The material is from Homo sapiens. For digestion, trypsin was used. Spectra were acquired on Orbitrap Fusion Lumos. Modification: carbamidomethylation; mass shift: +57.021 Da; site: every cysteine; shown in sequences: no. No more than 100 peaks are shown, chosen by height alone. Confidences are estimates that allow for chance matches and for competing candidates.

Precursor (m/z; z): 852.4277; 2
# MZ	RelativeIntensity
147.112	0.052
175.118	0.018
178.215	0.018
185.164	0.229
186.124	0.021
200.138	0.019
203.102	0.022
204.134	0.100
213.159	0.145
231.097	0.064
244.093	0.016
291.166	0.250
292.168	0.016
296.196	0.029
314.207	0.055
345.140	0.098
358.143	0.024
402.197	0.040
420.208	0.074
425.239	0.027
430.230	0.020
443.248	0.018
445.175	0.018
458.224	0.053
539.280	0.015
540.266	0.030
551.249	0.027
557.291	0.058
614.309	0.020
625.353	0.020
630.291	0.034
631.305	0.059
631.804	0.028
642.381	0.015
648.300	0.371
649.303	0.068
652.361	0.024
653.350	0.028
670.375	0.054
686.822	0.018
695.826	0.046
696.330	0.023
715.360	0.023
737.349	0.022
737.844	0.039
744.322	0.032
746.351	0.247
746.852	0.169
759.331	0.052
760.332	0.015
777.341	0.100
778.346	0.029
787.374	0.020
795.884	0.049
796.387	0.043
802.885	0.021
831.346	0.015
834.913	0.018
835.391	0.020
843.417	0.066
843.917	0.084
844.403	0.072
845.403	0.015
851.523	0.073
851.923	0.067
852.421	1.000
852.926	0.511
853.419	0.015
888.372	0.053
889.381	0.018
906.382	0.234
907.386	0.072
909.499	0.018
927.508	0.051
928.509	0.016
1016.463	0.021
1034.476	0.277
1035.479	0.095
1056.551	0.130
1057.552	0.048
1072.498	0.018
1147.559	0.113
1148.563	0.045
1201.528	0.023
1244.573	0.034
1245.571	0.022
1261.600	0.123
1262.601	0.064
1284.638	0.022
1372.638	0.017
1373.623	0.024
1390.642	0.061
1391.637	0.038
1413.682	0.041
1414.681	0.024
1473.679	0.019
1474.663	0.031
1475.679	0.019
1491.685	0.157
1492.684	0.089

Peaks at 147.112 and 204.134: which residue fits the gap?
Delta = 57.022; match: glycine (G) (residue mass 57.021).

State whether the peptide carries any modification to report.
No modifications to list.

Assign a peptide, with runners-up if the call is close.
LVTENLKEEPMESGK (99%)

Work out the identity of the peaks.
{"147.112": "y1", "185.164": "a2", "186.124": "y2-H2O", "203.102": "internal TE-CO", "204.134": "y2", "213.159": "b2", "231.097": "internal TE", "244.093": "internal EN", "291.166": "y3", "292.168": "y3 iso1", "296.196": "b3-H2O", "314.207": "b3", "345.140": "internal TEN", "358.143": "internal EPM", "402.197": "y4-H2O", "420.208": "y4", "425.239": "b4-H2O", "443.248": "b4", "445.175": "internal PMES", "458.224": "internal TENL", "539.280": "b5-H2O", "540.266": "b5-NH3", "551.249": "y5", "557.291": "b5", "630.291": "y6-H2O", "631.305": "y11^2", "631.804": "y11^2 iso1", "642.381": "a6", "648.300": "y6", "649.303": "y6 iso1", "652.361": "b6-H2O", "653.350": "b6-NH3", "670.375": "b6", "686.822": "y12-H2O^2", "695.826": "y12^2", "696.330": "y12^2 iso1", "737.349": "y13-H2O^2", "737.844": "y13-NH3^2", "746.351": "y13^2", "746.852": "y13^2 iso1", "759.331": "y7-H2O", "760.332": "y7-H2O iso1", "777.341": "y7", "778.346": "y7 iso1", "787.374": "y14-NH3^2", "795.884": "y14^2", "796.387": "y14^2 iso1", "843.417": "precursor-H2O^2", "843.917": "precursor-NH3^2", "852.421": "precursor^2", "852.926": "precursor^2 iso1", "888.372": "y8-H2O", "889.381": "y8-H2O iso1", "906.382": "y8", "907.386": "y8 iso1", "909.499": "b8-H2O", "927.508": "b8", "928.509": "b8 iso1", "1016.463": "y9-H2O", "1034.476": "y9", "1035.479": "y9 iso1", "1056.551": "b9", "1057.552": "b9 iso1", "1147.559": "y10", "1148.563": "y10 iso1", "1244.573": "y11-NH3", "1245.571": "y11-NH3 iso1", "1261.600": "y11", "1262.601": "y11 iso1", "1284.638": "b11", "1372.638": "y12-H2O", "1373.623": "y12-NH3", "1390.642": "y12", "1391.637": "y12 iso1", "1413.682": "b12", "1414.681": "b12 iso1", "1473.679": "y13-H2O", "1474.663": "y13-NH3", "1475.679": "y13-NH3 iso1", "1491.685": "y13", "1492.684": "y13 iso1"}